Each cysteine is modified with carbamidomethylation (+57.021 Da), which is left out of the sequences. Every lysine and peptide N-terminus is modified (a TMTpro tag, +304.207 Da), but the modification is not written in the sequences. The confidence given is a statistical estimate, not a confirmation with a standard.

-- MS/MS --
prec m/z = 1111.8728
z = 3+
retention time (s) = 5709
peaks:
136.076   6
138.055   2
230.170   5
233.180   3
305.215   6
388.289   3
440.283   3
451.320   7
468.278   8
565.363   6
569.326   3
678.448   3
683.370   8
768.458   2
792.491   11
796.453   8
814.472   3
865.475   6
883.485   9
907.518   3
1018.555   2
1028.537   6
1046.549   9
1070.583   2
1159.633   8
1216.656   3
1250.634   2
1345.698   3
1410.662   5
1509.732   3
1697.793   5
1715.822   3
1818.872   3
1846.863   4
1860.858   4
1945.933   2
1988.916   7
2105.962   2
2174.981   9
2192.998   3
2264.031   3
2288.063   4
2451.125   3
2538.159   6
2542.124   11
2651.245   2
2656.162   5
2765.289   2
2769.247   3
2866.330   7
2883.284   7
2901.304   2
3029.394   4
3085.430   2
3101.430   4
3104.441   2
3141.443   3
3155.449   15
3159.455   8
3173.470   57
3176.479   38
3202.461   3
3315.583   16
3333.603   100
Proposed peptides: unknown
Measured neutral mass: 3332.597 Da

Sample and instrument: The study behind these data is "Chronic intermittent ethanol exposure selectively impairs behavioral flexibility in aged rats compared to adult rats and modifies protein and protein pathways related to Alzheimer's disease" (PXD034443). Species sampled: Rattus norvegicus. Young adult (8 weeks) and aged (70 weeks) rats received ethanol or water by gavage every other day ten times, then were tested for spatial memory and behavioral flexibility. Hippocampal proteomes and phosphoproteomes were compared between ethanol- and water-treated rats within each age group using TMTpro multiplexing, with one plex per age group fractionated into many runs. The sample: material: hippocampus; time: aged (70 weeks old at start); tmt mix: ethanol gavage and water gavage rats; fraction: 8. Digestion: trypsin. Recorded on Q Exactive HF.